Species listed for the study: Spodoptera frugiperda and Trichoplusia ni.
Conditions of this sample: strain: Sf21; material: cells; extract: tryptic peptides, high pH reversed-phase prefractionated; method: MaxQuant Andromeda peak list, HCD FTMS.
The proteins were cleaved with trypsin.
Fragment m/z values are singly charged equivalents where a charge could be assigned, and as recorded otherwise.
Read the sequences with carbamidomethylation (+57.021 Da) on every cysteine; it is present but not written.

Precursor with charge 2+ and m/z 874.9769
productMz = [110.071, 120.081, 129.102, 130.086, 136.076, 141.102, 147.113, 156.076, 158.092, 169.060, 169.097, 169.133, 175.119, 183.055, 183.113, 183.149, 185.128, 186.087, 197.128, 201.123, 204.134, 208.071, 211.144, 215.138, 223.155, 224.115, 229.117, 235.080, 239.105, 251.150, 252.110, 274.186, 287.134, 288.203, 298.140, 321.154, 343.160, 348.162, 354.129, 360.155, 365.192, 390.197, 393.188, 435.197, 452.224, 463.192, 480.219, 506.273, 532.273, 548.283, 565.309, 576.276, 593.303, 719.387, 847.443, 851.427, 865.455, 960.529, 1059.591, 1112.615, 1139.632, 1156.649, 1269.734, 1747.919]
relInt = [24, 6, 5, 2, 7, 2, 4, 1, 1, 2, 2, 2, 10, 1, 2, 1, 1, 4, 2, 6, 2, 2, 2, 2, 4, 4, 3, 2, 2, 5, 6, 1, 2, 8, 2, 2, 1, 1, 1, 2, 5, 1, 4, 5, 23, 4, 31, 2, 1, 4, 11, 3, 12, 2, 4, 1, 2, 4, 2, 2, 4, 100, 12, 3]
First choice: DLNHLPVIQCATIVR
Estimated probability: 99%
PTMs: only the fixed ones
Calculated mass: 1747.9403 Da
Error: -0.6 ppm
Matched intensity: 76%
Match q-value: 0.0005
Precursor neutral mass: 1747.939 Da
Order not fixed by the main ion series: D1-L2, C10-I13
Peak labels:
1156.649 → y10
480.219 → b4
110.071 → immonium H
452.224 → a4
593.303 → b5
1269.734 → y11
565.309 → a5
175.119 → y1
201.123 → a2
252.110 → internal NH
251.150 → internal HL
365.192 → internal LNH
223.155 → internal HL-CO
463.192 → b4-NH3
847.443 → y7
960.529 → y8
1139.632 → y10-NH3
224.115 → internal NH-CO
229.117 → b2
576.276 → b5-NH3
197.128 → internal PV
1059.591 → y9
215.138 → internal TI
211.144 → internal LP
169.133 → internal PV-CO
719.387 → y6
343.160 → b3
158.092 → y1-NH3
274.186 → y2
183.149 → internal LP-CO